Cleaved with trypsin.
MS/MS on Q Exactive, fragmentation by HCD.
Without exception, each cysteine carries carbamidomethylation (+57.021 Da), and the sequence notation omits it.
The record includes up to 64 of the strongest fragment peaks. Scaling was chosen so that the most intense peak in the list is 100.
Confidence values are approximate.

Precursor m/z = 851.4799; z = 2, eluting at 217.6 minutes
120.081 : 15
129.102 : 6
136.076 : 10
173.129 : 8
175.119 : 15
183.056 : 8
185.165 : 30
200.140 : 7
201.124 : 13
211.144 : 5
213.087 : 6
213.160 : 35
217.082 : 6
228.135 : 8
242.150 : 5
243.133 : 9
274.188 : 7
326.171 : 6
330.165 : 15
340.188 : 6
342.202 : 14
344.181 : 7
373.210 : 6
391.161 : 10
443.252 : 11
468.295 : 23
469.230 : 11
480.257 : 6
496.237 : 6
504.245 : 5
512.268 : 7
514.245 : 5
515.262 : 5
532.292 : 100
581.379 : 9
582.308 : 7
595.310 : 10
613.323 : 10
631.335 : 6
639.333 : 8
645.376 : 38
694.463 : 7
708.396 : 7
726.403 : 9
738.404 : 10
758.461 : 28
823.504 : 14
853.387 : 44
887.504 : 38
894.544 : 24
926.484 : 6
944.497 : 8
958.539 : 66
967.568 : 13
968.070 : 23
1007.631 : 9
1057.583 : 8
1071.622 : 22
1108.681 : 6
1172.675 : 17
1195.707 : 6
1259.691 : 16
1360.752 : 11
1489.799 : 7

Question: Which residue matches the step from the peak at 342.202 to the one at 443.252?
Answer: Spacing 101.050 -> threonine (T), residue mass 101.048.

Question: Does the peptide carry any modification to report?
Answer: Yes. Present: oxidation on M13.

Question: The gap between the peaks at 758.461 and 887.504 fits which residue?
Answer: Observed 129.043, residue mass 129.043, matched to glutamate (E).

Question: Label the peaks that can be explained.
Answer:
mz,ion
175.119,y1
185.165,a2
211.144,LP internal
213.160,b2
243.133,LE internal
326.171,LET-H2O internal
342.202,b3
344.181,LET internal
373.210,STLA internal
443.252,b4
468.295,y4-CH4SO
512.268,b5-H2O
515.262,y4-NH3
532.292,y4
581.379,y5-CH4SO
613.323,b6-H2O
631.335,b6
645.376,y5
694.463,y6-CH4SO
726.403,b7-H2O
758.461,y6
823.504,y7-CH4SO
887.504,y7
894.544,y8-CH4SO
926.484,b9-H2O
944.497,b9
958.539,y8
1007.631,y9-CH4SO
1057.583,b10
1071.622,y9
1108.681,y10-CH4SO
1172.675,y10
1195.707,y11-CH4SO
1259.691,y11
1360.752,y12
1489.799,y13

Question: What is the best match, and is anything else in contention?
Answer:
* VLETSTLAELLPM(+15.99)IR, 0.99

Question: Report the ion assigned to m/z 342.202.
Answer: m/z 342.202 is assigned as b3, that is, the first 3 residues (VLE), charge 1+.

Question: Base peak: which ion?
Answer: At m/z 532.292: y4, corresponding to the last 4 residues (PMIR), charge 1+.

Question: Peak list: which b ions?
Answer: b2, b3, b4, b6, b9 and b10.

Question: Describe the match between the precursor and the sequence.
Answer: theoretical_mz=851.4764; error=+4.1 ppm.